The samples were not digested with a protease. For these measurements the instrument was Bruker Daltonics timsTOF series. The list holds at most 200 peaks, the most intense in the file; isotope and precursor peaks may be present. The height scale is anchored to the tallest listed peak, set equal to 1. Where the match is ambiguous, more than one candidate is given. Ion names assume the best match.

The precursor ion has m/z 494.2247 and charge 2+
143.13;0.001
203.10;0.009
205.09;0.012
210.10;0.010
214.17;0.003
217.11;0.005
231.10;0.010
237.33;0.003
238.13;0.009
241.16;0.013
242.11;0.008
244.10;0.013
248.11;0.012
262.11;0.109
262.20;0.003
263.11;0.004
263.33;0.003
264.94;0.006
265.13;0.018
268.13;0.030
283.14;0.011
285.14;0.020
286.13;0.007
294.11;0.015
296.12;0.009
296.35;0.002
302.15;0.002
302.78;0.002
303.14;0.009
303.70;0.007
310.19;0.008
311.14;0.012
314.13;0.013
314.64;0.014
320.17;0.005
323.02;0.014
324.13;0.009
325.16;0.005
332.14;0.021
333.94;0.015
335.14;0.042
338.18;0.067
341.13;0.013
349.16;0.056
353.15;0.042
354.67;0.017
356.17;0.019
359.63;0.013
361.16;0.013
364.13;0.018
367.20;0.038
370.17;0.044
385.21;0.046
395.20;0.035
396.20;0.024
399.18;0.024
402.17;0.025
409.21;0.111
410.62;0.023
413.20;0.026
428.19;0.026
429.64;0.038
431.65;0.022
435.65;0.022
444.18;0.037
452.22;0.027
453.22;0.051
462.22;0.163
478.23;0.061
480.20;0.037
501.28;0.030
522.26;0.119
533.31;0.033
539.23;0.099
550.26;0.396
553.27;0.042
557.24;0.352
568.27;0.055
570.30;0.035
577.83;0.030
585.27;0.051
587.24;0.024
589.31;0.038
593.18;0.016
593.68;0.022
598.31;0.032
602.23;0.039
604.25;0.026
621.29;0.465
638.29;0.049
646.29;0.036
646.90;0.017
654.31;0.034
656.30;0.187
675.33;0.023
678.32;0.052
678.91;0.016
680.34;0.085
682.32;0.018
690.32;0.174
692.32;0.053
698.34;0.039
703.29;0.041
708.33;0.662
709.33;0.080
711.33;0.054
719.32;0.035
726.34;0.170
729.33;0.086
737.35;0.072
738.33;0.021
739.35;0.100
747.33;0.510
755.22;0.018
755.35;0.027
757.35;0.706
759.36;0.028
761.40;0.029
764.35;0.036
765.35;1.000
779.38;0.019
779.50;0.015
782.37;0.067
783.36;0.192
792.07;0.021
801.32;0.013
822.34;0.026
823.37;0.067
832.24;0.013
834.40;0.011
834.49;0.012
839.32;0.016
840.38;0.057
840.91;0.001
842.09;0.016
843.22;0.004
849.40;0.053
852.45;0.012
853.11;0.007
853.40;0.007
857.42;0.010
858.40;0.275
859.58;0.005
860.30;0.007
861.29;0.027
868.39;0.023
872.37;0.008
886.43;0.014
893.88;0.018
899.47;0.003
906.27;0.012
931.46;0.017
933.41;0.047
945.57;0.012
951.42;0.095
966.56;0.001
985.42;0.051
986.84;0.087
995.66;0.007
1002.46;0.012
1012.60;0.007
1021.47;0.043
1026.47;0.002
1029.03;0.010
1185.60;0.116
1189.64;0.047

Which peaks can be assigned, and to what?
203.10 a2, 205.09 y1, 231.10 b2, 244.10 y2-H2O, 262.11 y2, 263.11 y2 M+1, 314.13 b3-H2O, 320.17 internal TVH-H2O, 332.14 b3, 338.18 internal TVH, 353.15 internal HASG, 354.67 b7-H2O 2+, 370.17 y7-H2O 2+, 395.20 internal VHAS, 402.17 y4-H2O, 409.21 internal TVHA, 413.20 b4-H2O, 539.23 y5-H2O, 550.26 b5-H2O, 557.24 y5, 568.27 b5, 621.29 b6-H2O, 638.29 y6-H2O, 656.30 y6, 698.34 a7, 708.33 b7-H2O, 709.33 b7-H2O M+1, 726.34 b7, 739.35 y7-H2O, 757.35 y7, 765.35 b8-H2O, 783.36 b8, 840.38 y8-H2O, 858.40 y8

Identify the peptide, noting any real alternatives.
ETTVHASGW
Assignment confidence: 99%

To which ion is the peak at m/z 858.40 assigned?
For m/z 858.40, the assignment is y8: the last 8 residues (TTVHASGW), charge 1+.